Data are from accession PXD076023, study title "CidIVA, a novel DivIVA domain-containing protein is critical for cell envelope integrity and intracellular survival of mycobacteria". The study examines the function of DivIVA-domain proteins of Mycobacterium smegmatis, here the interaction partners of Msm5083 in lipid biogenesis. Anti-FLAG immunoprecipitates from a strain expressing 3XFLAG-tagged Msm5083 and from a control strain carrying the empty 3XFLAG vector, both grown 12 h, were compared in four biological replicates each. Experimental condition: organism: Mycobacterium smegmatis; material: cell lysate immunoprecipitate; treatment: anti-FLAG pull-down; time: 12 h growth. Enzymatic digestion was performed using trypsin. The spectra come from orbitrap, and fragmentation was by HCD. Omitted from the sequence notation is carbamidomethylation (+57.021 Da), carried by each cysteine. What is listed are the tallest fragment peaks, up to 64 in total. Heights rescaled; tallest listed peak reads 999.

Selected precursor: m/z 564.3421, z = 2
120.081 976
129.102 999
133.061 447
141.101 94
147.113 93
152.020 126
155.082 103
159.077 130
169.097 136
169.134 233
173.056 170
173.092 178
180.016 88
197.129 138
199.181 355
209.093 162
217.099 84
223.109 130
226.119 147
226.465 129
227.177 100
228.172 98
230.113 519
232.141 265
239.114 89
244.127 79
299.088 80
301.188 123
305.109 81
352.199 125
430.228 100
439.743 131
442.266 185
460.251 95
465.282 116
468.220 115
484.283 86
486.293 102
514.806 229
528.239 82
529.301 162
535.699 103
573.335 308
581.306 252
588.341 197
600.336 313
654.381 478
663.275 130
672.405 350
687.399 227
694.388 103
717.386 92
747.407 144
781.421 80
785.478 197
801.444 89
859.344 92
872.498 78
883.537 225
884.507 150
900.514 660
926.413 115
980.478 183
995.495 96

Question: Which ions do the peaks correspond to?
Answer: 232.141 y(2); 460.251 y(4); 573.335 y(5); 672.405 y(6); 785.478 y(7); 900.514 y(8); 514.806 y(9)++; 228.172 b(2)

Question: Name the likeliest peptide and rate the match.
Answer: VKDLVIIDGR
ID confidence: 0.99

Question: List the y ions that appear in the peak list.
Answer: y2, y4, y5, y6, y7, y8 and y9.